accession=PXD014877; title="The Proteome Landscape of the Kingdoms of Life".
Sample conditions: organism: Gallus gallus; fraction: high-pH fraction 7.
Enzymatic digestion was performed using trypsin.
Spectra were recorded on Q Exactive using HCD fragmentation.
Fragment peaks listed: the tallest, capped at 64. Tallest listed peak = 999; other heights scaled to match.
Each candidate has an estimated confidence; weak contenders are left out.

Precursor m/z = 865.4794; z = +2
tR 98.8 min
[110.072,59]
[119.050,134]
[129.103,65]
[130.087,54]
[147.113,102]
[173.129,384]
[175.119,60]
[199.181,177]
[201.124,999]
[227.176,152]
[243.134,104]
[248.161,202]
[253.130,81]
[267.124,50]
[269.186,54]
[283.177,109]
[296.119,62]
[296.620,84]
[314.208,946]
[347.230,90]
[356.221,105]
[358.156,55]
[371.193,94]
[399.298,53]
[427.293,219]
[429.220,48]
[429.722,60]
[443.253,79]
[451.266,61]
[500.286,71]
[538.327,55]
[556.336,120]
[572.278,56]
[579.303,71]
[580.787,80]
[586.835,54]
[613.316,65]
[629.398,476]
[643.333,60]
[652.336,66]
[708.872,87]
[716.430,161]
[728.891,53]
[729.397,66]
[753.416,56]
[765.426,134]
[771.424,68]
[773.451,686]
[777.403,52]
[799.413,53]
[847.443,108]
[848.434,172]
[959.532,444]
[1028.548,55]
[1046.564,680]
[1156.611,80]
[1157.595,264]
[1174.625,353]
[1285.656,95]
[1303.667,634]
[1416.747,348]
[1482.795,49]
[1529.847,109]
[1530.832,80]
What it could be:
- TVIIEQSWGSPK[+57.0215]VTK, more likely than not, 75%
- something else, less likely, 25%
Measured neutral mass: 1728.944 Da
Identified fragments: 147.113 (y1); 248.161 (y2); 347.230 (y3); 629.398 (y5); 716.430 (y6); 773.451 (y7); 959.532 (y8); 1046.564 (y9); 1174.625 (y10); 1303.667 (y11); 652.336 (y11^2+); 1416.747 (y12); 708.872 (y12^2+); 1529.847 (y13); 765.426 (y13^2+); 201.124 (b2); 314.208 (b3); 427.293 (b4); 556.336 (b5); 771.424 (b7); 1482.795 (b13); 129.103 (y1-H2O); 130.087 (y1-NH3); 1028.548 (y9-H2O); 1156.611 (y10-H2O); 1157.595 (y10-NH3); 579.303 (y10-NH3^2+); 1285.656 (y11-H2O); 643.333 (y11-H2O^2+); 538.327 (b5-H2O); 753.416 (b7-H2O); 173.129 (a2); 399.298 (a4); 199.181 (internal II-CO); 227.176 (internal II); 243.134 (internal IE); 283.177 (internal PK[+57.0215]); 356.221 (internal IIE); 371.193 (internal IEQ)